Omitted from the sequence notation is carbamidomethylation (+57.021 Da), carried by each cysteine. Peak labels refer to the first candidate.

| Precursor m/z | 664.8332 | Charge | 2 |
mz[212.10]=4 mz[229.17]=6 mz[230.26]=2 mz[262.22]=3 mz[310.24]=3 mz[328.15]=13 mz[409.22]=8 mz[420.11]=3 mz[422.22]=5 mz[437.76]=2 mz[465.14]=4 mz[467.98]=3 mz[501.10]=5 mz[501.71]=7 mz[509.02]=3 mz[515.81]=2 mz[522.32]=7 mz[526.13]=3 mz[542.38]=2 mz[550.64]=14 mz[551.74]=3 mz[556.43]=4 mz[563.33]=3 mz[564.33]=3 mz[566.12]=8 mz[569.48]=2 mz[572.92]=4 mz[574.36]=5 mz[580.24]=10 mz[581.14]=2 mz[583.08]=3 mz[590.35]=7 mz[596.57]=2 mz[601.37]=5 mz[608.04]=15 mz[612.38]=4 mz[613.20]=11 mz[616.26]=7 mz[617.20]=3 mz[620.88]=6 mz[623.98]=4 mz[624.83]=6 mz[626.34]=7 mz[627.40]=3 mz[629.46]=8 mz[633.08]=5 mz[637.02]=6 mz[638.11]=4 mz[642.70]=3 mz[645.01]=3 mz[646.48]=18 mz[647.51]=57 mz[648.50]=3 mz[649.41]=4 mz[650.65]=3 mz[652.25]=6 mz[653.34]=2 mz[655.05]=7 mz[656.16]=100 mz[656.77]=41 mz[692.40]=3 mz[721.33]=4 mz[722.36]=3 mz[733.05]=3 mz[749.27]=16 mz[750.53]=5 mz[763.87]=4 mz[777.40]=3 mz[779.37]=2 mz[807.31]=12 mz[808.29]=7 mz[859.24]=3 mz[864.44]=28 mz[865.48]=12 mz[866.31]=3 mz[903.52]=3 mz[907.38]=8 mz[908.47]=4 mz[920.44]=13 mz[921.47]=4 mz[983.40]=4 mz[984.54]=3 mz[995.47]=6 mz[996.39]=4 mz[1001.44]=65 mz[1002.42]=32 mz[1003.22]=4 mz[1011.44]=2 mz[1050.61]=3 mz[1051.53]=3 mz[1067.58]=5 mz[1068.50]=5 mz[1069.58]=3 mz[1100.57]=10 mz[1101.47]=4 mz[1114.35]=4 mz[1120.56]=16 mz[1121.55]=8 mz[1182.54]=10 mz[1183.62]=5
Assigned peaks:
* 262.22 = y2
* 409.22 = y3
* 522.32 = y4
* 692.40 = y6
* 749.27 = y7
* 864.44 = y8
* 1001.44 = y9
* 1100.57 = y10
* 550.64 = y10^2+
* 608.04 = y11^2+
* 229.17 = b2
* 328.15 = b3
* 465.14 = b4
* 580.24 = b5
* 807.31 = b8
* 920.44 = b9
* 1067.58 = b10
* 1182.54 = b11
* 212.10 = b2-NH3
* 903.52 = b9-NH3
* 656.16 = p-H2O^2+
* 656.77 = p-NH3^2+
* 581.14 = b5 13C
* 808.29 = b8 13C
* 865.48 = y8 13C
* 921.47 = b9 13C
* 1002.42 = y9 13C
* 1101.47 = y10 13C
* 1183.62 = b11 13C
Top candidate: NNVHDGGILFDK (prob. 0.99)
Modifications: none; Theoretical neutral mass: 1327.6521 Da; Error: -0.2 ppm; Matched intensity: 55%; Bonds covered: 10 of 11; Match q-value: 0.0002; Source protein: fructokinase (KP509_06G039100, A0A8T2ULY2); Residues: 166-177; Species: Ceratopteris richardii

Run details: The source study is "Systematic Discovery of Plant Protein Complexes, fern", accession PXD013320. Sample from Ceratopteris richardii. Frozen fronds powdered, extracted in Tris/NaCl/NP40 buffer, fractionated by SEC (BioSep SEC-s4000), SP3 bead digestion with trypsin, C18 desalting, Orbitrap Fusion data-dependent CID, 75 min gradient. Experimental condition: run type: fraction series; material: frond extract; extract: native extract, size exclusion chromatography. The protease used was trypsin. Acquisition was done on Orbitrap Fusion. Fragment m/z values are accurate only to about 0.5.